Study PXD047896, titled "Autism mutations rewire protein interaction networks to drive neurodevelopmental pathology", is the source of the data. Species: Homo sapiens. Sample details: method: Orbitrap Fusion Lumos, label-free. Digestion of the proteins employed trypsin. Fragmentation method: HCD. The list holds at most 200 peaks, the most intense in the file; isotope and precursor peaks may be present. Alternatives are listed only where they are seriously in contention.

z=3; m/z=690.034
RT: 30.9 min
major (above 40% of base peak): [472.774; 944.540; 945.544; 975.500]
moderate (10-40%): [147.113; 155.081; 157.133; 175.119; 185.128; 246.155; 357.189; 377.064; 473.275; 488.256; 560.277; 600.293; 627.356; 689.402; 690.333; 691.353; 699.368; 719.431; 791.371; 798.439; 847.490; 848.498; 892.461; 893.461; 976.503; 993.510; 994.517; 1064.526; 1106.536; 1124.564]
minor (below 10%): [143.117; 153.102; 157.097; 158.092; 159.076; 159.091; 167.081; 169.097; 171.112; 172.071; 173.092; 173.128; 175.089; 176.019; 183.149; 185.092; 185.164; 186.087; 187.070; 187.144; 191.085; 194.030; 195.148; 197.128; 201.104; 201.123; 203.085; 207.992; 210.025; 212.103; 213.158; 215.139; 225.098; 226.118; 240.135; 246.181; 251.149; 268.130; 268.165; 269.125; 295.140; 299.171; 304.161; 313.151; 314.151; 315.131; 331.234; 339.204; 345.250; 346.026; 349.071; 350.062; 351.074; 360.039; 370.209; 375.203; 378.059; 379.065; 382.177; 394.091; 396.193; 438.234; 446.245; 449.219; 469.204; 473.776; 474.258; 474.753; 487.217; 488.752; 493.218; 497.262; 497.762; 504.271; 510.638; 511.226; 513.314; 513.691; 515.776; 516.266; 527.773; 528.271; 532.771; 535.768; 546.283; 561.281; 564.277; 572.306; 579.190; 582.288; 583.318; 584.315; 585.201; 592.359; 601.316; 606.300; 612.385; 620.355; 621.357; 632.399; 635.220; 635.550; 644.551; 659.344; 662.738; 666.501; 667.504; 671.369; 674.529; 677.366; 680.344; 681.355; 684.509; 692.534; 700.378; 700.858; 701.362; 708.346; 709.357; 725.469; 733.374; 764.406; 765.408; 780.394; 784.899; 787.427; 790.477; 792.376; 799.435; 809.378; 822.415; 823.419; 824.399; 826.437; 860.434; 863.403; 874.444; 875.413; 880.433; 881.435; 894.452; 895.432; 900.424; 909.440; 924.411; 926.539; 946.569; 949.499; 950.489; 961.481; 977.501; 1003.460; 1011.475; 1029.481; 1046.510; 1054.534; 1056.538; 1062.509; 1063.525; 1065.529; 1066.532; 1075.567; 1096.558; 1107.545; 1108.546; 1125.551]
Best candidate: AINALHGSQTMPGASSSLVVK - 99%
Mods: none; Chemical formula: C88H150N26O29S; Calculated mass: 2067.0783 Da; Cleavages seen: 16 of 20; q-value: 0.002; From protein: CUGBP Elav-like family member 4 (CELF4, Q9BZC1); Residues: 208-228; Neutral mass: 2067.080 Da; Termini: one end was not made by the enzyme; Order taken from the database: A1-I2, L5-H6, S16-L18
Annotated peaks:
944.54 → y10
472.77 → y10++
975.50 → b10-H2O
945.54 → y10 M+1
993.51 → b10
847.49 → y9
157.13 → a2
473.28 → y10++ M+1
976.50 → b10-H2O M+1
892.46 → b9
155.08 → internal PG
147.11 → y1
1124.56 → b11
1106.54 → b11-H2O
719.43 → y7
185.13 → b2
994.52 → b10 M+1
848.50 → y9 M+1
893.46 → b9 M+1
488.26 → b10-H2O++
226.12 → internal PGA
497.26 → b10++
790.48 → y8
620.36 → b6
246.18 → y2
186.09 → internal NA
299.17 → b3
159.08 → internal AS
185.16 → internal LV-CO
473.78 → y10++ M+2
677.37 → b7
370.21 → b4
764.41 → b8
213.16 → internal LV
313.15 → internal PGAS
784.90 → y16-NH3++
1107.55 → b11-H2O M+1
487.22 → internal PGASSS
961.48 → b20++
158.09 → internal NA-CO
632.40 → y6
1096.56 → a11
1108.55 → b11-H2O M+2
977.50 → b10-H2O M+2
251.15 → internal LH
201.12 → internal SL
314.15 → internal PGAS M+1
765.41 → b8 M+1
592.36 → a6
173.13 → y3++
926.54 → y10-H2O
621.36 → b6 M+1
497.76 → b10++ M+1
345.25 → y3
874.44 → b9-H2O